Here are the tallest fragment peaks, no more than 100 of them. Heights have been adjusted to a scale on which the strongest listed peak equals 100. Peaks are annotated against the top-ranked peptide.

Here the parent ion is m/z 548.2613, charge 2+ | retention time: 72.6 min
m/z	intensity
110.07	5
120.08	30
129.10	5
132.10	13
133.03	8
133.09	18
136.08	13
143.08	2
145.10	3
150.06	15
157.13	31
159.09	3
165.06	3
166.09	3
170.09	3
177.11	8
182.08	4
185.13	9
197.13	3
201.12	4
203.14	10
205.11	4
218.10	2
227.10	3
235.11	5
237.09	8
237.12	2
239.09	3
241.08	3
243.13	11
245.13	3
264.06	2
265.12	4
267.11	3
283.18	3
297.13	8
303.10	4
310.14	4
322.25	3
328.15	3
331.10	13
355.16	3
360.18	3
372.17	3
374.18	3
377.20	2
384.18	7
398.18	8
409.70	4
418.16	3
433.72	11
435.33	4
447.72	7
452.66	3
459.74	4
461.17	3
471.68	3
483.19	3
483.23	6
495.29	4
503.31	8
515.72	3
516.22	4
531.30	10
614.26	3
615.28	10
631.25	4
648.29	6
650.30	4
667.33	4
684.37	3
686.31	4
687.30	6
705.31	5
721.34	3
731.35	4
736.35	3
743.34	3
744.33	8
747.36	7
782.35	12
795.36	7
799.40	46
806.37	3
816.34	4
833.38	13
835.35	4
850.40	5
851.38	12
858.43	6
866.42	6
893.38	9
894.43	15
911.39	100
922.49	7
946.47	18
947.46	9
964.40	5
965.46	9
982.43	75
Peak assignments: {"911.39": "y7", "982.43": "y8", "799.40": "b7", "157.13": "a2", "120.08": "imm. F", "946.47": "b8", "150.06": "y1", "782.35": "y6", "185.13": "b2", "893.38": "y7-H2O", "297.13": "y2", "667.33": "y5", "650.30": "y5-NH3", "684.37": "b6"}
Rank 1: LAEDRVDFM (99%)
Modified residues: none
Calculated monoisotopic mass: 1094.5066 Da
Precursor mass error: +1.3 ppm
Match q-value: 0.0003
Protein's organism: Homo sapiens
Observed mass: 1094.508 Da

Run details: Taxonomy: Homo sapiens. Sample details: material: primary tumor tissue (rectum); clinical group: rectum adenocarcinoma; extract: HLA class I peptides (W6/32 immunoprecipitation). The samples were not digested with a protease. The instrument in this experiment was Orbitrap Ascend.